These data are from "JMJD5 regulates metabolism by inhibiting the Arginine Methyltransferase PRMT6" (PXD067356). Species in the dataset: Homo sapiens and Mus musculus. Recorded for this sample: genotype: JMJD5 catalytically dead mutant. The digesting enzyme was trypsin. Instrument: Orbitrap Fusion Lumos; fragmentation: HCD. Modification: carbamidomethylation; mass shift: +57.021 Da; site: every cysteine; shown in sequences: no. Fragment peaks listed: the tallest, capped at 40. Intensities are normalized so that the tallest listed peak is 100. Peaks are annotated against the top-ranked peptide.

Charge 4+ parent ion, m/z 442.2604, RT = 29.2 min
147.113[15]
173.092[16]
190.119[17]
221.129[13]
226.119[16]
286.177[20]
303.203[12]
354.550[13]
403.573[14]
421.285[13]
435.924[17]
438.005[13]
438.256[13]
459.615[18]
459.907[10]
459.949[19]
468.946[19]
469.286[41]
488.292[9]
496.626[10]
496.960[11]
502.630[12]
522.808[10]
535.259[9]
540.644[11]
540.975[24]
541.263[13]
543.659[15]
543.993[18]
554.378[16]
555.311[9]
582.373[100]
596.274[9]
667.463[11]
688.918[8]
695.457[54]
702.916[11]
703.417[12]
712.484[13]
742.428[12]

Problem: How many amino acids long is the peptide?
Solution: 15 amino acid residues.

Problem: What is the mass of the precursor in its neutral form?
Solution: Take the m/z, subtract 1.00728, multiply what remains by 4, and you get 1765.012 Da.

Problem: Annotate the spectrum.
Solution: 147.113 y1; 543.659 y14^3; 354.550 b9^3; 403.573 b10^3; 435.924 b11^3; 702.916 b12^2; 468.946 b12^3; 502.630 b13^3; 540.644 b14^3; 173.092 y3-NH3^2; 522.808 b9-NH3^2; 438.005 p-NH3^4; 438.256 p-NH3^4+i; 543.993 y14^3+i; 703.417 b12^2+i

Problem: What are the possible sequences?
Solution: HAVRSLIQRFPVTNK, secure

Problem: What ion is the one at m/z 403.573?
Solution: The ion b10^3 accounts for m/z 403.573: the first 10 residues (HAVRSLIQRF), charge 3+.

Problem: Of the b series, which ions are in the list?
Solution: b9, b10, b11, b12, b13 and b14.

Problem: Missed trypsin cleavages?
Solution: 2 in total, after R4 and R9.

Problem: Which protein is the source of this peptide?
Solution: 3'-5' RNA helicase YTHDC2 (YTHDC2, Q9H6S0, Homo sapiens), residues 125 to 139 (not unique: other genes encoding it, 1).